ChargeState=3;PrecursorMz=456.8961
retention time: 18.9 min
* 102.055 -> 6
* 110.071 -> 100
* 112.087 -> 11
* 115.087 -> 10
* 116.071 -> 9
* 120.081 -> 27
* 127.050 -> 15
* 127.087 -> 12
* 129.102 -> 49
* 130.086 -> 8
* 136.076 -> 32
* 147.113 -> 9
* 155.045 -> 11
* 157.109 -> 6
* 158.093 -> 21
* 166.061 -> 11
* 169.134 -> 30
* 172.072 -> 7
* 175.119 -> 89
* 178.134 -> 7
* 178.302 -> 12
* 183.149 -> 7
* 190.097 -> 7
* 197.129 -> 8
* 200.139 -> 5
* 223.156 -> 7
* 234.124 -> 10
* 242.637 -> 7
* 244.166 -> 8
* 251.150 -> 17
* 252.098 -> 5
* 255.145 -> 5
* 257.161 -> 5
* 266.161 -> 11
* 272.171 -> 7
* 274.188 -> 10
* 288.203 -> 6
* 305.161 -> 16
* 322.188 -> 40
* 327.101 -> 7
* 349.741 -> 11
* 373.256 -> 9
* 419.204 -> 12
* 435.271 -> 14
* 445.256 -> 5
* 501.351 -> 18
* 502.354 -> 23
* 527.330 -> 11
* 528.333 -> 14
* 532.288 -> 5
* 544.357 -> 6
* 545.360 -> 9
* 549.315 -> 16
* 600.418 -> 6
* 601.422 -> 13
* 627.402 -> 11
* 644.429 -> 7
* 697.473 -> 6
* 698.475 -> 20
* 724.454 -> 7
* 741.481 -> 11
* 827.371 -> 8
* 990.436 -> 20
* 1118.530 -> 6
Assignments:
110.07  imm H
112.09  imm R-NH3
120.08  imm F
136.08  imm Y
157.11  y1-H2O
158.09  y1-NH3
175.12  y1
223.16  a2
251.15  b2
266.16  internal HK
305.16  y2-NH3
322.19  y2
327.10  internal YM[+31.9898]
419.20  y9³⁺
435.27  y3
532.29  y4-NH3
549.32  y4
827.37  y6
990.44  y7
1118.53  y8
Putative peptide: LHKYM[+31.9898]DNIFR (0.85)
Modifications: dioxidation on M5; Molecular formula: C61H93N17O17S; Monoisotopic mass: 1367.6656 Da; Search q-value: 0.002; Order not shown by the fragments: M5-D6

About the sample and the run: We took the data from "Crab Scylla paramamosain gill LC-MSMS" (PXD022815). The sample analysed here came from Scylla paramamosain. The digestion used trypsin. Instrument and fragmentation method: Orbitrap Fusion Lumos, HCD.